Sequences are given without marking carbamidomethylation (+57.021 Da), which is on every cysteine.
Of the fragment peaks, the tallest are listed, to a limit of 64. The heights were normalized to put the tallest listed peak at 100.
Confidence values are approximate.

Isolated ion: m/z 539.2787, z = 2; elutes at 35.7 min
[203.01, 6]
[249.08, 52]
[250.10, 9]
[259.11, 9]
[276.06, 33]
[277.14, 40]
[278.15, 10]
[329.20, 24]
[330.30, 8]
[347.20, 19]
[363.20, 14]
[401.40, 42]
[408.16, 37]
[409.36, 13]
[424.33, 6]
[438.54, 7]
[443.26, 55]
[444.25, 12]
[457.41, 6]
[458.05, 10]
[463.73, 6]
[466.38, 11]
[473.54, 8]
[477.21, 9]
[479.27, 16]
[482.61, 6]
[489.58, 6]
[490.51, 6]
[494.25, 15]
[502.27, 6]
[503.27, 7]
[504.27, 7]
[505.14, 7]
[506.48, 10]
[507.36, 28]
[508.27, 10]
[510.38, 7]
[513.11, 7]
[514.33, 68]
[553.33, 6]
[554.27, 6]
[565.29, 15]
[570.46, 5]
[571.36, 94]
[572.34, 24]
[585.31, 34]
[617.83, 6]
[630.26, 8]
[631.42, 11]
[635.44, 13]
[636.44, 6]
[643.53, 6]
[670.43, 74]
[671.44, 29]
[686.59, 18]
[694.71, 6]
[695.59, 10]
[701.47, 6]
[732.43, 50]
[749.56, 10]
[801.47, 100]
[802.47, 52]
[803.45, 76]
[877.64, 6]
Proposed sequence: YLMVQNPGR - very high, 99%
Modified residues: none
Chemical formula: C47H76N14O13S
Calculated mass: 1076.5437 Da
Backbone bonds with an ion: 6 of 8
Neutral mass: 1076.543 Da
Order not fixed by the main ion series: P7-R9
Peak identities:
y3: 329.20
y4: 443.26
y5: 571.36
y6: 670.43
y7: 801.47
y7++: 401.40
y8++: 458.05
b2: 277.14
b3: 408.16
b4: 507.36
b5: 635.44
b6: 749.56
y5-H2O: 553.33
y5-NH3: 554.27
b2-H2O: 259.11
b6-NH3: 732.43
a2: 249.08
y4 isotope: 444.25
b4 isotope: 508.27
y5 isotope: 572.34
b5 isotope: 636.44
y6 isotope: 671.44
y7 isotope: 802.47

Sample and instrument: The digesting enzyme was trypsin. Fragment masses are of low resolution, good to about 0.5 m/z.